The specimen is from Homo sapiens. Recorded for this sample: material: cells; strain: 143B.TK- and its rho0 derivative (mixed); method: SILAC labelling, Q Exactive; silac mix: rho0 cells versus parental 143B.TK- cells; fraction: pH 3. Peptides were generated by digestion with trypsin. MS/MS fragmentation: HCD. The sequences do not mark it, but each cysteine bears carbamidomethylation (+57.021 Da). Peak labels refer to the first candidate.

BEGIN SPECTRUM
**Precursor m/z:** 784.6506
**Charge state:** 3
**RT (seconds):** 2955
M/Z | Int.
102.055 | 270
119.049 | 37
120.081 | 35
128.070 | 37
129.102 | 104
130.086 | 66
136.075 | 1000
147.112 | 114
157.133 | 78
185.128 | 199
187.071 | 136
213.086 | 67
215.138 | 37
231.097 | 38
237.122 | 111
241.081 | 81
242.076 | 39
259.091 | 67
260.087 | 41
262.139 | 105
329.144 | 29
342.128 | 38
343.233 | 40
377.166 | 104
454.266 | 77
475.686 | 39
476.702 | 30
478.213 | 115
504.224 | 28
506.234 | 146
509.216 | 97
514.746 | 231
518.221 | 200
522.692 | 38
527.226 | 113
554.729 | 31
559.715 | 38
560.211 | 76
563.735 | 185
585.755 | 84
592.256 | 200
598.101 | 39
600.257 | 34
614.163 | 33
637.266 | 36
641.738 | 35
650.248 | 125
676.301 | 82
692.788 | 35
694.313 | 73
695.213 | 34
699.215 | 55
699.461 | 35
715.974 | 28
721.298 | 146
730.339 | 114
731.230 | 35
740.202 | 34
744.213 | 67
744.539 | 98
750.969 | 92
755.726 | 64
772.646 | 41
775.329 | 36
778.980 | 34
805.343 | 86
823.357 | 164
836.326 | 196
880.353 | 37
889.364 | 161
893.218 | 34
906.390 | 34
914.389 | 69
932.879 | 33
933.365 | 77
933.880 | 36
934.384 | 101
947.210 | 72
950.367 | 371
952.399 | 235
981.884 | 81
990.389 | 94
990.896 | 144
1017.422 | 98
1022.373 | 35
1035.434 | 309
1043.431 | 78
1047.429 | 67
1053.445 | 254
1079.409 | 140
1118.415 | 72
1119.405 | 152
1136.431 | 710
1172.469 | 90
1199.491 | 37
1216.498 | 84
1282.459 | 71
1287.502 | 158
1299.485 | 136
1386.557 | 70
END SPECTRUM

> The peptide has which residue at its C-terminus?
It is lysine (K).

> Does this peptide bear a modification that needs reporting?
Negative.

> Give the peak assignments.
y1 147.11, y2 262.14, y3 377.17, y4 478.21, y5 592.26, y6 721.30, y7 836.33, y8 950.37, y8++ 475.69, y9 1079.41, y10 1136.43, y11 1299.49, y11++ 650.25, b6 694.31, b7 823.36, b8 952.40, b8++ 476.70, b9 1053.45, b9++ 527.23, b10 1216.50, b11++ 637.27, y1-H2O 129.10, y1-NH3 130.09, y4-NH3++ 231.10, y10-H2O 1118.42, y10-NH3 1119.41, y10-H2O++ 559.72, y10-NH3++ 560.21, y11-NH3 1282.46, y11-NH3++ 641.74, y17-H2O++ 981.88, b6-H2O 676.30, b7-H2O 805.34, b8-H2O 934.38, b9-H2O 1035.43, b9-H2O++ 518.22, b10-NH3 1199.49, b12-H2O++ 692.79, a1 102.06, a2 215.14, precursor-NH3+++ 778.98, GE internal 187.07, EE-H2O internal 241.08, EE internal 259.09, Imm-Y 136.08

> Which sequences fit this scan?
ELEHNAEETYGENDENTDDK [fairly high, 85%] / EELHNAEETYGENDENTDDK [very low, 15%]
Two adjacent residues could be the other way round.

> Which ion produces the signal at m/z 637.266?
The m/z 637.266 peak is b11++, meaning the first 11 residues (ELEHNAEETYG), charge 2+.

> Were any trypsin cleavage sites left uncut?
Zero missed sites.